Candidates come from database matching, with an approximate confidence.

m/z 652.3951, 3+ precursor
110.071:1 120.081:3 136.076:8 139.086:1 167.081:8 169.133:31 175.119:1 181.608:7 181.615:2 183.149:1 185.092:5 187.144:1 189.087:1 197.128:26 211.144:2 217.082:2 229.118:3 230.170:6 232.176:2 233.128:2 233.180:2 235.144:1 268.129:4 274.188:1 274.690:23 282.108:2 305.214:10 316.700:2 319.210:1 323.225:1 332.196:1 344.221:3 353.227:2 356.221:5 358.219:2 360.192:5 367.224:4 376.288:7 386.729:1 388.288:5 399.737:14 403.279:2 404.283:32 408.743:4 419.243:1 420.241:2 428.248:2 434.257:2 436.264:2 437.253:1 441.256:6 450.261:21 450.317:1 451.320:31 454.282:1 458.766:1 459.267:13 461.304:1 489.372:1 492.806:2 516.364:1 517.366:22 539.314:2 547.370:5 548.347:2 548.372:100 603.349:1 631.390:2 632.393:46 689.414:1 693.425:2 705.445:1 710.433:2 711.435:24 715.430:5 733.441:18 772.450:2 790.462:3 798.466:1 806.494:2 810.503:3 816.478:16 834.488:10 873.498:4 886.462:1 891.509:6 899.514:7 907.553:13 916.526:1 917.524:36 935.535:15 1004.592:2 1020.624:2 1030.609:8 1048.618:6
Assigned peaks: {"136.076": "imm Y", "169.133": "internal PV-CO", "183.149": "internal LP-CO", "189.087": "internal DT-CO", "197.128": "internal PV", "211.144": "internal LP", "217.082": "internal DT", "229.118": "internal ID", "274.690": "y2++", "305.214": "cleaved tag", "356.221": "y3++", "360.192": "internal PVY", "376.288": "a1", "404.283": "b1", "451.320": "y1", "454.282": "y5++", "489.372": "a2", "517.366": "b2", "548.372": "y2", "632.393": "b3", "693.425": "y3-H2O", "705.445": "a4", "711.435": "y3", "715.430": "b4-H2O", "733.441": "b4", "806.494": "a5", "810.503": "y4", "816.478": "b5-H2O", "834.488": "b5", "907.553": "y5", "917.524": "b6-H2O", "935.535": "b6", "1020.624": "a7", "1030.609": "b7-H2O", "1048.618": "b7"}
Candidate peptides: {"(tmtpro)-VIDTTTLPVYPK(tmtpro)": "99%"}
Elemental formula: C79[13C]14H153N15[15N]4O25; Monoisotopic mass: 1954.1636 Da; Error: -0.1 ppm; Cleavages seen: 11 of 11; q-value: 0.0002; Source protein: Oxysterol-binding protein-related protein 10 (OSBPL10, Q9BXB5); Order not shown by the fragments: none

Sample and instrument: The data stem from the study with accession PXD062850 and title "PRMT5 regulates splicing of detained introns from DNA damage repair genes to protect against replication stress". The specimen is from Homo sapiens. The study asks why Merkel cell carcinoma cells are sensitive to PRMT5 inhibition. Cells were treated with a PRMT5 inhibitor for 4, 8 or 12 days and profiled by multiplexed TMT proteomics, alongside CRISPR screening and transcriptome analysis of detained intron splicing. Experimental condition: material: Merkel cell carcinoma cells. The enzyme used for digestion was trypsin. The mass spectrometer used was Orbitrap Eclipse, with HCD as the fragmentation method.